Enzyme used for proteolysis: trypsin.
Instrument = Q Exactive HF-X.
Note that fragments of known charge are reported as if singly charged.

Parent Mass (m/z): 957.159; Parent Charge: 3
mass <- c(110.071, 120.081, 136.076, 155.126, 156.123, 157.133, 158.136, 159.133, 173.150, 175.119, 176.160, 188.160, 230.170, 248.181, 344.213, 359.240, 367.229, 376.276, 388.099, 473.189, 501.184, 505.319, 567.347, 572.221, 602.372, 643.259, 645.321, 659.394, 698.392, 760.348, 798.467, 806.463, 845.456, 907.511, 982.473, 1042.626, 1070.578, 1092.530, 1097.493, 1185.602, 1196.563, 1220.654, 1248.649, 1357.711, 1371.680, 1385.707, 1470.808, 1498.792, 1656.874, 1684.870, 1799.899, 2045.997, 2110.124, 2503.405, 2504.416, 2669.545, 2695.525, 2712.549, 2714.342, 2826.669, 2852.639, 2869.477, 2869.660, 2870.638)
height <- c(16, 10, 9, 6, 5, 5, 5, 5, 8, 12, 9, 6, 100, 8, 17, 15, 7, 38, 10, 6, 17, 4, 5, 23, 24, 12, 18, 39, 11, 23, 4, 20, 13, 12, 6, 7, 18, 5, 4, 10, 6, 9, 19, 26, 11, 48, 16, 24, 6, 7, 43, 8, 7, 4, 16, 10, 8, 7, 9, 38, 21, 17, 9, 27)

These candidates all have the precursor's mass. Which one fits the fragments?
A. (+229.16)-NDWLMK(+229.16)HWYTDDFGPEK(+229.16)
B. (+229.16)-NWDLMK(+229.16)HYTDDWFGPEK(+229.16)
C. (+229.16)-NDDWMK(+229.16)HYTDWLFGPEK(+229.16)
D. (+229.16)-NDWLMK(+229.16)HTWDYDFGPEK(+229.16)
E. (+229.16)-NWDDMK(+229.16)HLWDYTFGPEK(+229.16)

(+229.16)-NWDDMK(+229.16)HLWDYTFGPEK(+229.16), labeled E.

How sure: 99%
Peak annotations:
230.170 cleaved tag
1385.707 b7
1799.899 b10
659.394 y4
376.276 y1
1357.711 a7
1498.792 b8
602.372 y3
760.348 b4
806.463 y5
1248.649 b6
1070.578 y7
645.321 b3
344.213 b1
2869.477 prec
110.071 H immonium
907.511 y6
1371.680 y9
1185.602 y8
120.081 F immonium
1220.654 a6
136.076 Y immonium
2045.997 b12-H2O
1684.870 b9
2110.124 y13
1656.874 a9
505.319 y2